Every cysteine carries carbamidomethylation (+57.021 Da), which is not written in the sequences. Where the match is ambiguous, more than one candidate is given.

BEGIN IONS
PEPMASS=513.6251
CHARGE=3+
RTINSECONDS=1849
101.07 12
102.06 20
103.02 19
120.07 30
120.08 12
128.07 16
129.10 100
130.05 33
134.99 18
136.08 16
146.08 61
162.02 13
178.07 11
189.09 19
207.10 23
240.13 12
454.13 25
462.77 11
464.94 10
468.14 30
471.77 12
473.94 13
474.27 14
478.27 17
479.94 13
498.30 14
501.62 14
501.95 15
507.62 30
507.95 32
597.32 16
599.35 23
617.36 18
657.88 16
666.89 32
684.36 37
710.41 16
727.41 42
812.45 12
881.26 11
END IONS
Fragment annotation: 120.07 [y1 +T], 207.10 [y2 +S], 597.32 [y5 +YKV], 684.36 [y6 +S], 812.45 [y7 +K], 130.05 [b1 +[Acetyl]-S], 498.30 [b4 +IRV], 599.35 [b5 +T], 727.41 [b6 +Q], 471.77 [b8^2+ +KS], 617.36 [b10^2+ +YK], 666.89 [b11^2+ +V], 710.41 [b12^2+ +S], 189.09 [y2-18], 462.77 [b8-18^2+], 657.88 [b11-18^2+], 102.06 [a1], 507.62 [p-18^3+], 507.95 [p-17^3+], 478.27 [internal-SYKV], 101.07 [immonium Q], 136.08 [immonium Y]
Best candidate: [Acetyl]-SIRVTQKSYKVST (99%)
Modified residues: acetylation on the N-terminus | Chemical formula: C67H115N19O22 | Calculated mass: 1537.8464 Da | Error: +4.6 ppm | Share of listed intensity explained: 54% | Protein: Keratin, type II cytoskeletal 8 (KRT8, P05787) | Taxon: Homo sapiens

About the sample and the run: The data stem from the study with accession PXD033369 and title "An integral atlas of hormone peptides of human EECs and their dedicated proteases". Sampled organism(s): Homo sapiens. The sample: genotype: CPE knockout. The experiment did not involve protease digestion of the sample. Which instrument? Orbitrap Exploris 480.